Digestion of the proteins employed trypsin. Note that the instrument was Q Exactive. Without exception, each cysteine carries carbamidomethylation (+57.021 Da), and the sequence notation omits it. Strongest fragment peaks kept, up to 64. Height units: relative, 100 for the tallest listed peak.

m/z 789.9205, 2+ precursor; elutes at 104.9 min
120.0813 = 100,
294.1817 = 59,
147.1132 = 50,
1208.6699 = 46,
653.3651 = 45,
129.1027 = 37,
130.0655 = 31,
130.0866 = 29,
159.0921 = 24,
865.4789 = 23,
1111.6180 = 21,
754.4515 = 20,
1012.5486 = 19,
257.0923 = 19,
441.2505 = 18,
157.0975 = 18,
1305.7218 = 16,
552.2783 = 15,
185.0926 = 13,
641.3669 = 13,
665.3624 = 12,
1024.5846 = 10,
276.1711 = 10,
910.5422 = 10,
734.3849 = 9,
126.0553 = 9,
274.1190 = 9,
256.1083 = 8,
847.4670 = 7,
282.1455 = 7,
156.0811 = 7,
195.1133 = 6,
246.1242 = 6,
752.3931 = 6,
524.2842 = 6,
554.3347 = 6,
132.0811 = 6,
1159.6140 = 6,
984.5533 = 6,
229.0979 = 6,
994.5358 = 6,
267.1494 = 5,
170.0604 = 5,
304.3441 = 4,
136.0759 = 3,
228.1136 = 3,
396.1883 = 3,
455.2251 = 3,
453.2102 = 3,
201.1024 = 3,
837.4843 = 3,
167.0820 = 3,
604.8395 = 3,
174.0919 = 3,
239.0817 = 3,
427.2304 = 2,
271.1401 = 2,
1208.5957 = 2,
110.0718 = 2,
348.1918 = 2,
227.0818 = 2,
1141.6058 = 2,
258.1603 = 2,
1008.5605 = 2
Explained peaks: {"y1+": 147.11, "y2+": 294.18, "y3+": 441.25, "y4+": 554.33, "y5+": 641.37, "y6+": 754.45, "y8+": 910.54, "y9+": 1024.58, "y10+": 1111.62, "y11+": 1208.67, "y11++": 604.84, "y12+": 1305.72, "y12++": 653.37, "b2+": 274.12, "y1-H2O+": 129.10, "y1-NH3+": 130.09, "y2-H2O+": 276.17, "b2-H2O+": 256.11, "a2+": 246.12, "int. GV": 157.10, "int. SP-H2O": 167.08, "int. SP": 185.09, "int. PP": 195.11, "int. NGV": 271.14, "int. SPP": 282.15, "int. SLF": 348.19, "int. PPSN": 396.19, "int. PPSNG": 453.21, "int. PSNGV": 455.23, "int. PPSNGV": 552.28, "imm F": 120.08, "imm W": 159.09}
Leading candidate: WSPPSNGVISLFFK
Assignment confidence: confident
Mods: none; Precursor mass error: +1.4 ppm; Precursor neutral mass: 1577.826 Da; Stretches of unproven order: W1-S2, G7-V8